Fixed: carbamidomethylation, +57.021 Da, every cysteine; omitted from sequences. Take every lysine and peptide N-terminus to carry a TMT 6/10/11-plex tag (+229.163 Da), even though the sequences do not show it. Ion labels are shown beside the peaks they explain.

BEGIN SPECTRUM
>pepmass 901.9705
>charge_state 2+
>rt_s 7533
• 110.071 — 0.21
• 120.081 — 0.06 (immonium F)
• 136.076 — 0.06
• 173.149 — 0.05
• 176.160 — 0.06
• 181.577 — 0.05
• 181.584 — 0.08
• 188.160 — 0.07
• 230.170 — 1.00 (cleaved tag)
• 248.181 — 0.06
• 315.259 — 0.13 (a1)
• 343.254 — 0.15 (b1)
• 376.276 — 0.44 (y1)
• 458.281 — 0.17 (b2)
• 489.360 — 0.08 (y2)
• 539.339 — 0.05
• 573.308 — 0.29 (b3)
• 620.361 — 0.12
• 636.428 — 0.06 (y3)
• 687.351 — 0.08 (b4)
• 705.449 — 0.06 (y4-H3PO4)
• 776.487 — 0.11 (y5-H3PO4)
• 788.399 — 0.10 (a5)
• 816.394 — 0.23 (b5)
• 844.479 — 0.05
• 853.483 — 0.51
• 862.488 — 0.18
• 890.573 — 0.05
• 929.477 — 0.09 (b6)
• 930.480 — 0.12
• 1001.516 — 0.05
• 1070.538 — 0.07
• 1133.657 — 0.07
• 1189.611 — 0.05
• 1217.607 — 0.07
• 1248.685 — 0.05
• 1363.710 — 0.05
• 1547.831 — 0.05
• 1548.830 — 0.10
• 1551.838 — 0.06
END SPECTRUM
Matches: {"IDDNEIAS[Phospho]FIK": "99%"}
Modifications: phosphorylation on S8; Chemical formula: C72[13C]8H130N15[15N]2O27P; Monoisotopic mass: 1801.9269 Da; Error: -0.2 ppm; Explained intensity: 56%; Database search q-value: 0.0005; From protein: Hemolysin III (PF3D7_1455400, Q8IKS4); Observed mass: 1801.926 Da; Residues whose order the peaks leave open: A7-S8

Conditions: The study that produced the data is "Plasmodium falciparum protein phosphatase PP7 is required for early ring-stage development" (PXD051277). The origin of the sample is Plasmodium falciparum 3D7. Protease: trypsin. The peptide ions were fragmented by HCD; the mass spectrometer was Orbitrap Eclipse.